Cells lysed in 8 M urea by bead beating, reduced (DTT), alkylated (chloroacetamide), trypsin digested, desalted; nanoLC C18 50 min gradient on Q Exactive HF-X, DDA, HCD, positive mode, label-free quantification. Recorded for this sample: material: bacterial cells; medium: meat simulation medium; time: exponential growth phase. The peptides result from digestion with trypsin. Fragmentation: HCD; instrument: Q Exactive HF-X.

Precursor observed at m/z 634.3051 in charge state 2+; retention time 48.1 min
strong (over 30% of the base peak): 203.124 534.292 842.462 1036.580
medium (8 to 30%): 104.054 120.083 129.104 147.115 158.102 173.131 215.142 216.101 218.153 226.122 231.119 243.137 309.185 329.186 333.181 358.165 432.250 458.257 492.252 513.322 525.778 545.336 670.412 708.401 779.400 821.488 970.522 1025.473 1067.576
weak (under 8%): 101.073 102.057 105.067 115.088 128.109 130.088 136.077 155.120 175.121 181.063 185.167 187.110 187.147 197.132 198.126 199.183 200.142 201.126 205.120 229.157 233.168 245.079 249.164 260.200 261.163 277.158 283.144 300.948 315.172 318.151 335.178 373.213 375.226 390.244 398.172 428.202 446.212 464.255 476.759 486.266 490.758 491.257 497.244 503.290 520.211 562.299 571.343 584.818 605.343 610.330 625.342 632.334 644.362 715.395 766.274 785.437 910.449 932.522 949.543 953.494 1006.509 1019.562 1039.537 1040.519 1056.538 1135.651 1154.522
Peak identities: 147.115 [y_1]; 260.200 [y_2]; 375.226 [y_3]; 503.290 [y_4]; 632.334 [y_5]; 779.400 [y_6]; 910.449 [y_7]; 1025.473 [y_8]; 1154.522 [y_9]; 243.137 [b_2]; 358.165 [b_3]; 129.104 [y_1-H2O]; 130.088 [y_1-NH3]; 486.266 [y_4-NH3]; 215.142 [a_2]; 101.073 [Q immonium]; 102.057 [E immonium]; 104.054 [M immonium]; 120.083 [F immonium]
Peptide: LEDMFEQDIK
Reliability: firm, 99%
PTMs: none
Calculated monoisotopic mass: 1266.5802 Da
Precursor mass error: +12.2 ppm
Share of listed intensity explained: 19%
Bond coverage: 9 of 9
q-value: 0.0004
Protein: Cardiolipin synthase (cls, A0A9Q3T003)
Organism: Leuconostoc gasicomitatum
Observed mass: 1266.596 Da
Residues whose order the peaks leave open: none